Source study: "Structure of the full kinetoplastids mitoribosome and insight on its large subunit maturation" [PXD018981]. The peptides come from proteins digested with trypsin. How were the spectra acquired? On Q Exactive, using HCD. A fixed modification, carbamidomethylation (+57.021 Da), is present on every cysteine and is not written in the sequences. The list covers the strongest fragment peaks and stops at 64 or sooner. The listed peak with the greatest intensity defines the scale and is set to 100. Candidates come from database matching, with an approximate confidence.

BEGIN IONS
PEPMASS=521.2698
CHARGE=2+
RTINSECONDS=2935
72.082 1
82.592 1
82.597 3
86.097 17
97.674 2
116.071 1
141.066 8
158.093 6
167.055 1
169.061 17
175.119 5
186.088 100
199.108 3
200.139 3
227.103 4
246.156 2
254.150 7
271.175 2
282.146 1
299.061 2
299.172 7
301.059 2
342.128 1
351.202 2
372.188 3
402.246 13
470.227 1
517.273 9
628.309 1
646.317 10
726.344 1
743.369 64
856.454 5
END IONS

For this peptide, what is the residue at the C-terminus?
R, arginine.

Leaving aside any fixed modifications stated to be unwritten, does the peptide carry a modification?
No, there is none to report.

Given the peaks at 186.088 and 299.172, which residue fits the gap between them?
The distance between the peaks is 113.084, which fits the residue mass of leucine or isoleucine (L/I), 113.084.

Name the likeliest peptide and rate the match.
ANLPEDGVAR (prob. 0.99)

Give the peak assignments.
Imm-V = 72.082, Imm-L/I = 86.097, a2 = 158.093, b2-NH3 = 169.061, y1 = 175.119, b2 = 186.088, PE-CO internal = 199.108, PE internal = 227.103, y2 = 246.156, a3 = 271.175, b3-NH3 = 282.146, b3 = 299.172, PED internal = 342.128, y7(2+) = 372.188, y4 = 402.246, y5 = 517.273, y6-H2O = 628.309, y6 = 646.317, y7-NH3 = 726.344, y7 = 743.369, y8 = 856.454

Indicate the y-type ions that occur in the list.
y1, y2, y4, y5, y6, y7 and y8.

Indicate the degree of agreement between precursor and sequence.
The calculated m/z equals 521.2698; accordingly, the error equals 0.0 ppm.